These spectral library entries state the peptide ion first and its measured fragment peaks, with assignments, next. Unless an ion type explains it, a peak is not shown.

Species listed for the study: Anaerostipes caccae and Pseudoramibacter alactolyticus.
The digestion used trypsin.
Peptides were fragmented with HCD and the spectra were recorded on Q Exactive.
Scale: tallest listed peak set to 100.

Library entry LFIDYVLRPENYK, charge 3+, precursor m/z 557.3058
120.081 100% immonium F; 129.102 39% y1-H2O+; 130.086 16% y1-NH3+; 136.076 81% immonium Y; 147.112 31% y1+; 185.164 19% VL-CO internal
201.123 10% ID-CO internal; 213.160 9% VL internal; 229.118 16% ID internal; 233.165 77% a2+; 261.160 21% b2+; 392.183 13% IDY internal
591.323 15% y9++; 648.834 25% y10++; 705.376 42% y11++; 806.414 17% y6+; 919.501 21% y7+; 1018.571 15% y8+
1296.662 23% y10+
Estimated confidence: secure, 99%